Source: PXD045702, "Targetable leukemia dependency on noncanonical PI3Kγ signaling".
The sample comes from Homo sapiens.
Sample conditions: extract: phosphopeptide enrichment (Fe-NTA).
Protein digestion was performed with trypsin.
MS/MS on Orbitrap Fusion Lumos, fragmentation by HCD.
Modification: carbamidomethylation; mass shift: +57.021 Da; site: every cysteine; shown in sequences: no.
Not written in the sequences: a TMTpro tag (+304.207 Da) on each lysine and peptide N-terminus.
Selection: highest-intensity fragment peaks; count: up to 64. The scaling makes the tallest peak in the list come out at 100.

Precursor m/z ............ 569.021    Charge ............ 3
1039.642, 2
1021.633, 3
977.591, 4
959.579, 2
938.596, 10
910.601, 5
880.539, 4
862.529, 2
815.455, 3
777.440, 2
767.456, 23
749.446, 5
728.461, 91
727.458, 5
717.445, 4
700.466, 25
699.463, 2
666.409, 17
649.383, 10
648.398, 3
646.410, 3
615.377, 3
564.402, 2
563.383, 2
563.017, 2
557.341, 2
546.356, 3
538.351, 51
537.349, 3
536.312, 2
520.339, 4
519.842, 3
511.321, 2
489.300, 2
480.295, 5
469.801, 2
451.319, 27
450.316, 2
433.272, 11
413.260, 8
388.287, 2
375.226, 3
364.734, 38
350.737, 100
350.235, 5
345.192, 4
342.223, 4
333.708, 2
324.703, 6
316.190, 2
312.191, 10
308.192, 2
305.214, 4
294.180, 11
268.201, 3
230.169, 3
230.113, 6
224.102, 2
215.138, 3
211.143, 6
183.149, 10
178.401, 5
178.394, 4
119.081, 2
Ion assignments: y_1 at 451.32; y_2 at 538.35; y_3 at 666.41; y_3++ at 333.71; y_4 at 767.46; y_5 at 880.54; y_6 at 977.59; y_6++ at 489.30; b_1 at 433.27; b_2 at 546.36; b_3 at 615.38; b_4 at 728.46; b_6 at 938.60; b_7 at 1039.64; y_2-H2O at 520.34; y_3-H2O at 648.40; y_3-NH3 at 649.38; y_3-H2O++ at 324.70; y_4-H2O at 749.45; y_4-H2O++ at 375.23; y_5-H2O at 862.53; y_6-H2O at 959.58; y_6-H2O++ at 480.30; b_7-H2O at 1021.63; a_4 at 700.47; a_6 at 910.60; parent-H2O+++ at 563.02; int(LP-CO) at 183.15; int(LP) at 211.14; int(LT) at 215.14; int(TQ) at 230.11; int(PLT-H2O) at 294.18; int(PLT) at 312.19; whole tag at 305.21
Plausible peptides: {"QLS[Dehydrated]LPLTQSK": 0.90}
Mods: dehydration on S3; Formula: C65[13C]14H135N15[15N]4O21; Monoisotopic mass: 1704.0431 Da; Intensity explained: 63%; Cleavages seen: 9 of 9; Order taken from the database: none